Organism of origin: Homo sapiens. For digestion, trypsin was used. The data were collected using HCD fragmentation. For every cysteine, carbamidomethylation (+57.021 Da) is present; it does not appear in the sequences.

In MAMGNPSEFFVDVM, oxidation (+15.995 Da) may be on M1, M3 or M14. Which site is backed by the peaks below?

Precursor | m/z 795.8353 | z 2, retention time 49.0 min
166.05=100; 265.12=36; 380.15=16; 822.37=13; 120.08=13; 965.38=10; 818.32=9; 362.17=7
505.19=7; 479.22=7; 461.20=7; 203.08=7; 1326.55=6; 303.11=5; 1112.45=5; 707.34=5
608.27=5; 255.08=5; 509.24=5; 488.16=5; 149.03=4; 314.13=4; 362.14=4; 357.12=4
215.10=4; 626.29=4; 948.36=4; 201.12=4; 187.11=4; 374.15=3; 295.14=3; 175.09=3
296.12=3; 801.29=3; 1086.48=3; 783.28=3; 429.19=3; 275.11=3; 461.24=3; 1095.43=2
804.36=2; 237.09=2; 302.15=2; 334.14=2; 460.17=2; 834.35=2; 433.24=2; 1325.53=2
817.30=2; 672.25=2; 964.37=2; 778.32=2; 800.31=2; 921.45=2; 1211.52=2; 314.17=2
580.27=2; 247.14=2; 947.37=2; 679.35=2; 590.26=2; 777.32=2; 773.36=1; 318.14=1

The location is M14: MAMGNPSEFFVDVM[Oxidation]. Fits M14, not M3: y1 at 166.05, y2 at 265.12 and y3 at 380.15. y1 at 166.05, y2 at 265.12 and y3 at 380.15 can be explained by M14 but not by M1.

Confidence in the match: 99%
Peak assignments:
Imm-F 120.08
y1 166.05
a2 175.09
internal VD-CO 187.11
y2-CH4SO 201.12
b2 203.08
internal VD 215.10
internal FV 247.14
y2 265.12
internal FF 295.14
internal PSE-H2O 296.12
internal MGN 303.11
internal PSE 314.13
internal VDV 314.17
y3-H2O 362.14
internal FVD 362.17
internal AMGN 374.15
y3 380.15
y4-H2O 461.20
internal FVDV 461.24
y4 479.22
b5-NH3 488.16
b5 505.19
internal FFVD 509.24
internal PSEFF 608.27
y5 626.29
b7-NH3 672.25
internal PSEFFV 707.34
y6 773.36
b8-H2O 800.31
b8-NH3 801.29
b8 818.32
b9-H2O 947.37
b9-NH3 948.36
b9 965.38
y9 1086.48
b10-NH3 1095.43
b10 1112.45
b11 1211.52
b12 1326.55